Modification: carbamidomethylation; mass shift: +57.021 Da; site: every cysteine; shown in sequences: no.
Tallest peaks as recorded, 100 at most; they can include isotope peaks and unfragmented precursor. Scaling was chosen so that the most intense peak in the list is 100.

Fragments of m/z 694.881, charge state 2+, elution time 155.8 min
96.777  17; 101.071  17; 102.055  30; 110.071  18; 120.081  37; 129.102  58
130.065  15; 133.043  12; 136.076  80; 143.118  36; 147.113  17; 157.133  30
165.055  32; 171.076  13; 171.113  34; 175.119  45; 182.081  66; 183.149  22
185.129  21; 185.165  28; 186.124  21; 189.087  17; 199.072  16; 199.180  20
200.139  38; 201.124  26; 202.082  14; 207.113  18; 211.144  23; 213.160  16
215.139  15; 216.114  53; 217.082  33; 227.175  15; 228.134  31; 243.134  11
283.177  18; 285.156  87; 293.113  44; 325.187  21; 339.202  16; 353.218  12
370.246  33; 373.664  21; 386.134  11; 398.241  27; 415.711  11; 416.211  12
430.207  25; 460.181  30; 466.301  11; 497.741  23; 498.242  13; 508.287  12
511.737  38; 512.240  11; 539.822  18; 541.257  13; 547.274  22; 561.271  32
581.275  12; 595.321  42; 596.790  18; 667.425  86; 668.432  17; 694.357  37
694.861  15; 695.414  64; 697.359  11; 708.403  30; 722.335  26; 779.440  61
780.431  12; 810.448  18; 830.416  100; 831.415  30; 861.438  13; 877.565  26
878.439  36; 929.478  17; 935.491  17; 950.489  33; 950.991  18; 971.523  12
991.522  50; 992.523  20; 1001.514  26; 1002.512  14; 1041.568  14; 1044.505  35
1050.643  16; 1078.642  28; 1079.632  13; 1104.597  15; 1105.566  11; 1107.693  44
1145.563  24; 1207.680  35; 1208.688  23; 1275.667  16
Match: LGNLLRPLNSEY
ID confidence: firm
Modifications: none | Theoretical neutral mass: 1387.7460 Da | Matched intensity: 32% | Bonds covered: 9 of 11 | Stretches of unproven order: P7-L8, N9-S10
Fragment matches: 102.06 imm(E) | 136.08 imm(Y) | 143.12 a2 | 171.11 b2 | 182.08 y1 | 285.16 b3 | 293.11 y2-H2O | 325.19 internal PLN | 370.25 a4 | 398.24 b4 | 539.82 b10++ | 667.43 b6 | 668.43 b6 iso1 | 722.34 y6 | 877.57 b8 | 878.44 y7 | 991.52 y8 | 992.52 y8 iso1 | 1050.64 a10 | 1078.64 b10 | 1104.60 y9 | 1207.68 b11 | 1208.69 b11 iso1 | 1275.67 y11

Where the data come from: The proteins had been digested by trypsin. Spectra were recorded on Q Exactive using HCD fragmentation.